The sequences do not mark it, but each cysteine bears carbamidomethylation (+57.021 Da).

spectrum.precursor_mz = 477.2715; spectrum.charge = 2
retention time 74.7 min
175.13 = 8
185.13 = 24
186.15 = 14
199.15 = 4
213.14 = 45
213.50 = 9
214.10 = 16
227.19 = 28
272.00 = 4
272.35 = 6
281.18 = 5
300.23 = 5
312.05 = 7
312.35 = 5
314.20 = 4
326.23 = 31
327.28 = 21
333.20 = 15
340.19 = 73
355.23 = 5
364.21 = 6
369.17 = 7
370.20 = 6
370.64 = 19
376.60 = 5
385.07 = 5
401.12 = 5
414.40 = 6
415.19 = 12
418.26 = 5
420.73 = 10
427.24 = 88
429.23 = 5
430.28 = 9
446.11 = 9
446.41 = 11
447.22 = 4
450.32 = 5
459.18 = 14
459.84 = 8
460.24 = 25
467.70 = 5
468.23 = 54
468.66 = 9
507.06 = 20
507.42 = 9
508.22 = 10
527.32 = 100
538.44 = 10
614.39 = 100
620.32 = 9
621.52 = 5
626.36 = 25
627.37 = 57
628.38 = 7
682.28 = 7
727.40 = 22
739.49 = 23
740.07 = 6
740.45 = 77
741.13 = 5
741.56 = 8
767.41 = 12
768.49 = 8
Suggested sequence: [Acetyl]-ALLSPSAPR
P(correct): 99%
Modified residues: acetylation on the N-terminus
Theoretical neutral mass: 952.5342 Da
Explained intensity: 46%
Cleavages seen: 7 of 8
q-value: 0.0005
Protein match: Ion transport domain-containing protein (AB1Y20_002365, A0AB34J8Y3)
Position in protein: 2-10
Peak annotations: y1+ 175.13, a2+ 199.15, b2+ 227.19, a3+ 312.35, y3-NH3+ 326.23, b3+ 340.19, y7++ 364.21, y8++ 420.73, b4+ 427.24, y4+ 430.28, precursor-H2O++ 468.23, y5+ 527.32, y6+ 614.39, b7+ 682.28, y7+ 727.40

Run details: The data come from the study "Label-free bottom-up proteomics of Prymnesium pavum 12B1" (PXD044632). Sampled organism(s): Prymnesium parvum. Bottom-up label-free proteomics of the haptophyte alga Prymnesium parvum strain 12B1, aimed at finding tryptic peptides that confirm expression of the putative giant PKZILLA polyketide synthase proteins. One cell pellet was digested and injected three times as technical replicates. For digestion, trypsin was used. Tandem mass spectra were obtained on Orbitrap Fusion by means of CID fragmentation. Fragment tolerance: 0.5 m/z.